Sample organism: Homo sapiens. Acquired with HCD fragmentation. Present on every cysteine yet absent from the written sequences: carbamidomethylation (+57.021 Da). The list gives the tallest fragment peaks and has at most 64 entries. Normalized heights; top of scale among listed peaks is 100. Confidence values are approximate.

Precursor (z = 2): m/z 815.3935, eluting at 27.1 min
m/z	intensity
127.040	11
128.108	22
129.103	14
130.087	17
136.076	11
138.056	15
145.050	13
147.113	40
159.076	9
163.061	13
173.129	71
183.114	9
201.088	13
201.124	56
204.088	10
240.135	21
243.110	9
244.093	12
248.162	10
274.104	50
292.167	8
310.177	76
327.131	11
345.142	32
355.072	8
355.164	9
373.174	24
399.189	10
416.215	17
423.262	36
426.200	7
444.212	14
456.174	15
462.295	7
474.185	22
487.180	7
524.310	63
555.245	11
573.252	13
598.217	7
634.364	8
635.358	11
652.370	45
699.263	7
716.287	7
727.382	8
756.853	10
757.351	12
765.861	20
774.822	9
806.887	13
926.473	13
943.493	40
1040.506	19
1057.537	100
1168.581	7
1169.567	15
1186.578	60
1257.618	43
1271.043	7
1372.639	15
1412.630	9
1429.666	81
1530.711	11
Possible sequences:
1) VTGDAENQYQTLYK, 99%
Modified residues: none
Monoisotopic mass: 1628.7682 Da
Explained intensity: 82%
Protein: Receptor tyrosine-protein kinase erbB-3 (ERBB3, P21860)
Observed mass: 1628.772 Da
Fragment matches: 147.113 (y1), 310.177 (y2), 423.262 (y3), 524.310 (y4), 652.370 (y5), 943.493 (y7), 1057.537 (y8), 1186.578 (y9), 1257.618 (y10), 1372.639 (y11), 1429.666 (y12), 1530.711 (y13), 765.861 (y13^2), 201.124 (b2), 373.174 (b4), 444.212 (b5), 573.252 (b6), 129.103 (y1-18), 130.087 (y1-17), 292.167 (y2-18), 634.364 (y5-18), 926.473 (y7-17), 1040.506 (y8-17), 1412.630 (y12-17), 756.853 (y13-18^2), 757.351 (y13-17^2), 183.114 (b2-18), 240.135 (b3-18), 355.164 (b4-18), 426.200 (b5-18), 555.245 (b6-18), 173.129 (a2), 416.215 (a5), 806.887 (p-17^2), 159.076 (internal TG), 201.088 (internal AE), 243.110 (internal NQ), 244.093 (internal EN), 274.104 (internal TGD), 345.142 (internal TGDA), 136.076 (Imm-Y)